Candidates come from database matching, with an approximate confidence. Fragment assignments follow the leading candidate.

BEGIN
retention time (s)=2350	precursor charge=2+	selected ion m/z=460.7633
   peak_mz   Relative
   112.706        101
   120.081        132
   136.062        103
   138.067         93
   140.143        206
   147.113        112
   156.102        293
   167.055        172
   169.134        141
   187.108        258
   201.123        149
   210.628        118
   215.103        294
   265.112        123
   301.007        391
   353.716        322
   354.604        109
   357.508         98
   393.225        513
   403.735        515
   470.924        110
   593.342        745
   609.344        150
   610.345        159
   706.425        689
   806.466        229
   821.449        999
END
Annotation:
120.081 → imm. F
187.108 → a2
215.103 → b2
353.716 → y5²⁺
393.225 → y3
593.342 → y4
706.425 → y5
821.449 → y6
Possible identities:
1) VDIK[Lactyl]FAR - 90%
Modified residues: lactylation on K4; Bond coverage: 4 of 6; Observed mass: 919.512 Da

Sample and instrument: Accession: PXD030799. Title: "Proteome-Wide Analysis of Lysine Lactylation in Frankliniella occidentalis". The sample derives from Frankliniella sp. BIOUG14947-G11. The sample: material: whole insect; extract: anti-lactyllysine immunoaffinity enrichment. Proteins were proteolysed with trypsin. Instrument: Q Exactive HF (fragmentation by HCD).